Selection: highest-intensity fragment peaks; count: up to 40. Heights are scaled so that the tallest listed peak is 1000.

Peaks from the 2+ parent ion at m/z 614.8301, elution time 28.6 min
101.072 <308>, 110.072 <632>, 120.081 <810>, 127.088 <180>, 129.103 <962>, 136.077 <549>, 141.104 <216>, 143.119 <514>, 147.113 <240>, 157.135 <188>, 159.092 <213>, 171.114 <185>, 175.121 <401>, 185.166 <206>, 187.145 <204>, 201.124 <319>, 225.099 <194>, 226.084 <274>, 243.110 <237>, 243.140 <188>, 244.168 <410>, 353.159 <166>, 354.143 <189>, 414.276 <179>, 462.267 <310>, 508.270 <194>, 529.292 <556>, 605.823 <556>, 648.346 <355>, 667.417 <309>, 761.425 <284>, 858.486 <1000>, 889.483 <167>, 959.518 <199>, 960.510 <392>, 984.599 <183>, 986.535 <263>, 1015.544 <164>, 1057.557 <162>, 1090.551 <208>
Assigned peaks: 175.12 = y1, 462.27 = y4, 648.35 = y5, 761.43 = y6, 858.49 = y7, 986.54 = y8, 243.11 = b2, 225.10 = b2-18, 226.08 = b2-17, 353.16 = b3-18, 354.14 = b3-17, 101.07 = a1, 605.82 = precursor-18(2+), 159.09 = immonium W
Likeliest peptide: QNQPLWSLSR, secure
PTMs: none
Molecular formula: C54H85N17O16
Explained intensity: 36%
Backbone bonds with an ion: 6 of 9
Protein match: ABC transporter substrate-binding protein (C3Y92_12140, A0A4P6HRK1)
Position in protein: 271-280
Precursor neutral mass: 1227.646 Da

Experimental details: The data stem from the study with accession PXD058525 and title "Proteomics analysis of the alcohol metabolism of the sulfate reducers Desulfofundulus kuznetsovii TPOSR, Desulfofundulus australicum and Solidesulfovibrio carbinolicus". Digested with trypsin. Which instrument and fragmentation? Orbitrap Exploris 480 and HCD.